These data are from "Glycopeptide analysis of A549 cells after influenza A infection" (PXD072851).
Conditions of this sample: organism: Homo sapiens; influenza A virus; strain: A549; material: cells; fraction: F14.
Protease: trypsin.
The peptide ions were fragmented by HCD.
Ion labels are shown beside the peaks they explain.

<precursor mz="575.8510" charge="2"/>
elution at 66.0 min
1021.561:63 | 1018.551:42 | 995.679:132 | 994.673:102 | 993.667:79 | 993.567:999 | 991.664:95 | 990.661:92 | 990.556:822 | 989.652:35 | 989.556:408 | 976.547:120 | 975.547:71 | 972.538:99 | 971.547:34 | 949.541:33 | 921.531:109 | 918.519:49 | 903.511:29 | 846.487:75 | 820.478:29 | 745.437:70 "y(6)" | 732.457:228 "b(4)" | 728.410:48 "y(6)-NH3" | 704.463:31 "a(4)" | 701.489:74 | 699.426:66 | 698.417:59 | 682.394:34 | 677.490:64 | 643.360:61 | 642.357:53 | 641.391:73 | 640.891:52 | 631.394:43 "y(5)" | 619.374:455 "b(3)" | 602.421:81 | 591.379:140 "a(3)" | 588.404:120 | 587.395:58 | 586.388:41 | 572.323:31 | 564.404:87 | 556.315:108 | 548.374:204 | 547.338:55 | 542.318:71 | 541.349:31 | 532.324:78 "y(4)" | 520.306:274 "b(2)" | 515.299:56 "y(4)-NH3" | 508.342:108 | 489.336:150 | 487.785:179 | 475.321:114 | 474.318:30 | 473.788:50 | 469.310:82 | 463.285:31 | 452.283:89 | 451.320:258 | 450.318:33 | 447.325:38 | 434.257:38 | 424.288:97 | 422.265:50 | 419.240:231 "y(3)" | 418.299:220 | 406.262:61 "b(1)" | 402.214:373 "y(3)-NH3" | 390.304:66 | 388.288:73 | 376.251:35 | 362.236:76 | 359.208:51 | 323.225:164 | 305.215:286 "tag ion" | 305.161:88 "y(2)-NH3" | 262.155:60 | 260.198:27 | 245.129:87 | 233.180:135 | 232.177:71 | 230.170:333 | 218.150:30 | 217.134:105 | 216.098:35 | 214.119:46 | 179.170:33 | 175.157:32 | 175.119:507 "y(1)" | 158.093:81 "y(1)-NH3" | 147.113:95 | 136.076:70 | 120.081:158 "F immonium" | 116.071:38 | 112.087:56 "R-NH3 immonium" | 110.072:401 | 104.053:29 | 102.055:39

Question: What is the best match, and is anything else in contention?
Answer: [TMTpro]-TNVLPFR
Assignment confidence: highly likely

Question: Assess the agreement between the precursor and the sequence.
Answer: Compared with the calculated m/z (575.8488), the error amounts to +3.8 ppm.

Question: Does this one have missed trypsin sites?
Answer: No site was missed.

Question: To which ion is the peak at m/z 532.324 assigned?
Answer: m/z 532.324 is identified as y(4), representing the last 4 residues (LPFR), charge 1+.

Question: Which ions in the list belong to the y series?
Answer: y1, y3, y4, y5 and y6.